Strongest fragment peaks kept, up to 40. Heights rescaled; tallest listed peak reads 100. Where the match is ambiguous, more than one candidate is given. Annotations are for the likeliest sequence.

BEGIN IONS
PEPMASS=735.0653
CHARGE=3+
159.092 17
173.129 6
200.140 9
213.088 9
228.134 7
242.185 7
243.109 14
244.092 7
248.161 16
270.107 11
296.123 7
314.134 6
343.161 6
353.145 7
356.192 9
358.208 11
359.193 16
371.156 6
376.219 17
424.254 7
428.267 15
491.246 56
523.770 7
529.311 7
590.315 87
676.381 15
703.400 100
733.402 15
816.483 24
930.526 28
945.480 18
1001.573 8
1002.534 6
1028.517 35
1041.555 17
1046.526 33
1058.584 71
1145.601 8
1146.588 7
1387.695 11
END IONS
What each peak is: y6 703.400; y5 590.315; y10 1058.584; y4 491.246; b9-H2O 1028.517; b9 1046.526; y8 930.526; y7 816.483; b8 945.480; y10-NH3 1041.555; y3 376.219; imm W 159.092; y2 248.161; y3-NH3 359.193; b3 428.267; b6 733.402; b5 676.381; internal GAN 243.109; internal GPD 270.107; b13 1387.695; y3-H2O 358.208; internal NL-CO 200.140; internal PD 213.088; internal GANL 356.192; b10 1145.601; y9 1001.573; b2 242.185; internal PDT-H2O 296.123; b9++ 523.770; internal NL 228.134; b4 529.311; internal DQ 244.092; internal VDQ 343.161; internal GPDT 371.156; internal PDT 314.134
Best hit: KIWTFGPDTVGANLLVDQTK (99%)
Modified residues: none
Molecular formula: C101H159N25O30
Precursor mass error: +2.5 ppm
Bond coverage: 16 of 19
Protein: Elongation factor 2 (BJF96_g2398, A0A2J8CTE7)
Species: Verticillium dahliae
Precursor neutral mass: 2202.174 Da
Residues whose order the peaks leave open: K1-I2, P7-D8, T19-K20

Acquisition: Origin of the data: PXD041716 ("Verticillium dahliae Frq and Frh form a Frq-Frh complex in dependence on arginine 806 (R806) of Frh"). Sample source (organism): Verticillium dahliae JR2. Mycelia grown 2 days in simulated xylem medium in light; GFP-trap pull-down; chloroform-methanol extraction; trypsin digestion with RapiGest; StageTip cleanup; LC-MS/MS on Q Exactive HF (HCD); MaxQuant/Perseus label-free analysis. Peptides were produced with trypsin as the protease. Recorded on Q Exactive HF. Fragments with a clear isotope pattern were recalculated as singly charged ions.